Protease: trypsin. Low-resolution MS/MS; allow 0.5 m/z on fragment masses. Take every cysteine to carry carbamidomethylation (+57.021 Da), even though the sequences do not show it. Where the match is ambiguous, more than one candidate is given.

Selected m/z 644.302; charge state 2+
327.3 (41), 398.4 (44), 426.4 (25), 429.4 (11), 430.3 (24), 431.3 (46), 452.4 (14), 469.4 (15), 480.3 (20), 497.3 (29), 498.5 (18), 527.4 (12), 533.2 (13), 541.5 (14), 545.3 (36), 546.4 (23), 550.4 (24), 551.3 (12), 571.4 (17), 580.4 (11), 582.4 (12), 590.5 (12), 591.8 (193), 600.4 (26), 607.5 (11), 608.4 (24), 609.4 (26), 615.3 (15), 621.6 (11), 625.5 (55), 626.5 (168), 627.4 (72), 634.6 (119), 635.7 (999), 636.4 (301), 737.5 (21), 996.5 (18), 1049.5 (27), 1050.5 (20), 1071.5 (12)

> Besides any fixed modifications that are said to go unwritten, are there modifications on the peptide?
No reportable modification.

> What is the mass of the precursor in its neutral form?
From (m/z − 1.00728) × 2 we get 1286.589 Da.

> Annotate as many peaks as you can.
609.4 [y5], 737.5 [y6], 635.7 [parent-18^2]

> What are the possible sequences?
QYGSDKYNQGK (prob. 0.99)

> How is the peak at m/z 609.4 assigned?
The signal at m/z 609.4 corresponds to y5, namely the last 5 residues (YNQGK), charge 1+.